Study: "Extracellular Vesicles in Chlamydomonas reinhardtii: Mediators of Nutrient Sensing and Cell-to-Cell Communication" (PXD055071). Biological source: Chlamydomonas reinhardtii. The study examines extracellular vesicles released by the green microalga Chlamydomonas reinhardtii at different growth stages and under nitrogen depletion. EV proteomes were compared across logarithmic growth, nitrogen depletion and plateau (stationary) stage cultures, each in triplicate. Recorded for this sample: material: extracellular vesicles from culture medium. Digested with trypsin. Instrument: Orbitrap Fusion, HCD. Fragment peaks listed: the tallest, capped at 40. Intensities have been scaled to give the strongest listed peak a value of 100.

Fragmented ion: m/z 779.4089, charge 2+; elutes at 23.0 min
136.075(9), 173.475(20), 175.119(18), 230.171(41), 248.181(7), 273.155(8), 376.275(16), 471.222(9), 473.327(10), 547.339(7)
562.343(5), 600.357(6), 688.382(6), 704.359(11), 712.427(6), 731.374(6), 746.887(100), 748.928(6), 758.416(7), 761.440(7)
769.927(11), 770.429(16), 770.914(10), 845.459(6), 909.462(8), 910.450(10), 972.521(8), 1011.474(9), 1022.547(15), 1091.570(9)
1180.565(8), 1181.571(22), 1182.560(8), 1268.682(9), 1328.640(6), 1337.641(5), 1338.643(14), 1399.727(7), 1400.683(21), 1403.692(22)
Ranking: {"[TMT6plex]-FGITYGNGC[Carbamidomethyl]LAR": "very likely"}
Mods: a TMT 6/10/11-plex tag on the N-terminus and carbamidomethylation on C9; Monoisotopic mass: 1556.7972 Da; Precursor mass error: +3.9 ppm; Cleavages seen: 3 of 11; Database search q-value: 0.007; Species: Chlamydomonas reinhardtii; Measured neutral mass: 1556.803 Da; Stretches of unproven order: G2-I3, T4-A11
Assigned peaks:
mz,ion
230.17,intact tag
1181.57,y11
175.12,y1
1011.47,y9
136.08,imm(Y)
1182.56,b9-NH3
547.34,b3